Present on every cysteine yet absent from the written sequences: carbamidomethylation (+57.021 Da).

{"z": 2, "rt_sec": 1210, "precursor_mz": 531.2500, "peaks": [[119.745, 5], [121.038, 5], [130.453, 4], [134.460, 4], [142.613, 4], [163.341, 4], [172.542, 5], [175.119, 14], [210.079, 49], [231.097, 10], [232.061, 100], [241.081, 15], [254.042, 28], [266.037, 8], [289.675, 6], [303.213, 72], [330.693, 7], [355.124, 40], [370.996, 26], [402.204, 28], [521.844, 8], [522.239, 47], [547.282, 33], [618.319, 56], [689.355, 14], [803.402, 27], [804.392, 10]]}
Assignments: 175.119 (y(1)), 303.213 (y(2)), 547.282 (y(4)), 618.319 (y(5)), 689.355 (y(6)), 803.402 (y(7)), 402.204 (y(7)^2), 241.081 (b(2)-H2O), 355.124 (b(3)-H2O), 231.097 (a(2)), 522.239 (precursor-H2O^2)
Peptide: EENAAEDKR
How sure: 90%
Modified residues: none; Theoretical neutral mass: 1060.4785 Da; Precursor mass error: +6.5 ppm; Bonds covered: 6 of 8; Species: Homo sapiens; Observed mass: 1060.485 Da

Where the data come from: Taxonomy: Homo sapiens. The digestion used trypsin. For these spectra the fragmentation method was HCD.